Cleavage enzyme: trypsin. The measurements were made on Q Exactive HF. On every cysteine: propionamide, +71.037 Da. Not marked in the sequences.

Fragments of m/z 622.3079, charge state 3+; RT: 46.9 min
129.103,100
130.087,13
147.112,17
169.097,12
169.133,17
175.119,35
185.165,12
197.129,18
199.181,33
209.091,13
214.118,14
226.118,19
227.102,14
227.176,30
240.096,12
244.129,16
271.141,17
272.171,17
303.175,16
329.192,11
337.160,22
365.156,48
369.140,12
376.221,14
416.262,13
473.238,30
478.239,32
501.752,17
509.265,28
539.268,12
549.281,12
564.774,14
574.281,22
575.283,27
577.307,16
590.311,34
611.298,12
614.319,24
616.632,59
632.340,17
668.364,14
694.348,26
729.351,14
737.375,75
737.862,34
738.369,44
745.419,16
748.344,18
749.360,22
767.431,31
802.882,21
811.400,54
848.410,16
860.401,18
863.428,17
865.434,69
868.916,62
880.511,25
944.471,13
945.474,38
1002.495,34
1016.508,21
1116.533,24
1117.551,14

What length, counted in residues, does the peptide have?
Peptide length = 15 residues.

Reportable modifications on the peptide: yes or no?
Nope.

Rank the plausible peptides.
KDFSSALNHQFCIQR
Posterior probability: 99%
Other possibilities: -

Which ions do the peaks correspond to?
175.119 [y1 +R] | 303.175 [y2 +Q] | 416.262 [y3 +I] | 590.311 [y4 +C] | 737.375 [y5 +F] | 865.434 [y6 +Q] | 1002.495 [y7 +H] | 501.752 [y7(2+)] | 1116.533 [y8 +N] | 694.348 [y11(2+) +SAL] | 737.862 [y12(2+) +S] | 811.400 [y13(2+) +F] | 868.916 [y14(2+) +D] | 244.129 [b2 +KD] | 863.428 [b8] | 564.774 [b10(2+) +HQ] | 848.410 [y6-NH3] | 729.351 [y12-NH3(2+)] | 802.882 [y13-NH3(2+)] | 860.401 [y14-NH3(2+)] | 226.118 [b2-H2O] | 227.102 [b2-NH3] | 616.632 [prec-NH3(3+)] | 738.369 [y12(2+) 13C]